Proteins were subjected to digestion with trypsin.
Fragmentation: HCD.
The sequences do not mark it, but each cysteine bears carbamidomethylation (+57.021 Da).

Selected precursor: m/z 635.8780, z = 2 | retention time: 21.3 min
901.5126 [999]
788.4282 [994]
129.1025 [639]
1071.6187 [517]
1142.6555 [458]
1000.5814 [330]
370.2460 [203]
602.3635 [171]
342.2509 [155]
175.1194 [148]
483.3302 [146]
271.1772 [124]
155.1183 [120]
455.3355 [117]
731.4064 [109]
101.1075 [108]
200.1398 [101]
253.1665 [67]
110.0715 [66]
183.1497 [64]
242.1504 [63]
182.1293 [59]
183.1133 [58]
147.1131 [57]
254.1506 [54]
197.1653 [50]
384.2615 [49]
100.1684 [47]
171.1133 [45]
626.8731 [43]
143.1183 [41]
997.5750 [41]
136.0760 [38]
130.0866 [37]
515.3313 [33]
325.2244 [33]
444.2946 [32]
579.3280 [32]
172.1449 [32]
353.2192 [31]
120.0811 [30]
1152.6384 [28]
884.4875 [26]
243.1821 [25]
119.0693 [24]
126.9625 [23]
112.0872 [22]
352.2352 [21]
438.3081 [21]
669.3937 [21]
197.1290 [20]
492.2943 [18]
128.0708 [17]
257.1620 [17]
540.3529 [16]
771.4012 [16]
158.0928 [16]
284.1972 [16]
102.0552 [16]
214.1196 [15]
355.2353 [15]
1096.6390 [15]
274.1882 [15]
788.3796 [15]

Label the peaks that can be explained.
y1+ (175.12), y2+ (274.19), y4+ (444.29), y5+ (515.33), y6+ (602.36), y7+ (731.41), y8+ (788.43), y9+ (901.51), y10+ (1000.58), y11+ (1071.62), y12+ (1142.66), b2+ (200.14), b3+ (271.18), b4+ (370.25), b5+ (483.33), b6+ (540.35), b7+ (669.39), b10+ (884.49), b11+ (997.58), b12+ (1096.64), y1-NH3+ (158.09), y2-NH3+ (257.16), y8-NH3+ (771.40), b2-H2O+ (182.13), b2-NH3+ (183.11), b3-H2O+ (253.17), b3-NH3+ (254.15), b4-H2O+ (352.24), b4-NH3+ (353.22), a1+ (101.11), a2+ (172.14), a3+ (243.18), a4+ (342.25), a5+ (455.34), precursor-H2O++ (626.87), int AV-CO (143.12), int AV (171.11), int AAV (242.15), int AVL (284.20), int AAVL (355.24), imm. E (102.06), imm. R-NH3 (112.09)

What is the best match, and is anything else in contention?
1. KAAVLGESAGLVR: 99%

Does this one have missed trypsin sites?
1 in total, after K1.